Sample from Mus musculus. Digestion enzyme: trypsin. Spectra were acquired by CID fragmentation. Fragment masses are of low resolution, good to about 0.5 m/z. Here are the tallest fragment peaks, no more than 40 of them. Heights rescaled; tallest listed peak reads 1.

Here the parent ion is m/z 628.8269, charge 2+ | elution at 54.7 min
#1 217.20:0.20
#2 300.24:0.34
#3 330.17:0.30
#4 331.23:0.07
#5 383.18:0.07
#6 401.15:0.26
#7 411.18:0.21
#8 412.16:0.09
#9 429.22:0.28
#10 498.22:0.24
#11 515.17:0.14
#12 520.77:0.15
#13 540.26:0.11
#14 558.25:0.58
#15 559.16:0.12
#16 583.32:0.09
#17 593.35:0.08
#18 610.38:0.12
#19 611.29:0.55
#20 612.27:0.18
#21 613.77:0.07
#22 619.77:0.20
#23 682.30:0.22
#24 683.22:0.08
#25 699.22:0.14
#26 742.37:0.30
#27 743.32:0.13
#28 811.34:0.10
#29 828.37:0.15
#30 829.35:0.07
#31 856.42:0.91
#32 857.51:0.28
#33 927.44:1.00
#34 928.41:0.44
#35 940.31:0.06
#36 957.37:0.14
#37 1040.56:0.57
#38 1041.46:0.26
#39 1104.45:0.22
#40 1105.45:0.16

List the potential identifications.
TDIANLAEEFK(+6.02)
Assignment confidence: very strong

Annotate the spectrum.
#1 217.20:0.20 [b2]
#2 300.24:0.34 [y2]
#3 330.17:0.30 [b3]
#4 331.23:0.07 [?]
#5 383.18:0.07 [b4-18]
#6 401.15:0.26 [b4]
#7 411.18:0.21 [y3-18]
#8 412.16:0.09 [?]
#9 429.22:0.28 [y3]
#10 498.22:0.24 [b5-17]
#11 515.17:0.14 [b5]
#12 520.77:0.15 [y9^2]
#13 540.26:0.11 [y4-18]
#14 558.25:0.58 [y4]
#15 559.16:0.12 [y4 iso1]
#16 583.32:0.09 [?]
#17 593.35:0.08 [?]
#18 610.38:0.12 [b6-18]
#19 611.29:0.55 [b6-17 or y5-18]
#20 612.27:0.18 [?]
#21 613.77:0.07 [?]
#22 619.77:0.20 [p-18^2]
#23 682.30:0.22 [b7-17]
#24 683.22:0.08 [b7-17 iso1]
#25 699.22:0.14 [b7]
#26 742.37:0.30 [y6]
#27 743.32:0.13 [y6 iso1]
#28 811.34:0.10 [b8-17]
#29 828.37:0.15 [b8]
#30 829.35:0.07 [b8 iso1]
#31 856.42:0.91 [y7]
#32 857.51:0.28 [y7 iso1]
#33 927.44:1.00 [y8]
#34 928.41:0.44 [y8 iso1]
#35 940.31:0.06 [b9-17]
#36 957.37:0.14 [b9]
#37 1040.56:0.57 [y9]
#38 1041.46:0.26 [y9 iso1]
#39 1104.45:0.22 [b10]
#40 1105.45:0.16 [b10 iso1]

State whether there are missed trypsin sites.
No.

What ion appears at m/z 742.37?
The ion at m/z 742.37 is y6, corresponding to the last 6 residues (LAEEFK), charge 1+.

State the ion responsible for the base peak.
m/z 927.44: y8, the last 8 residues (ANLAEEFK), charge 1+.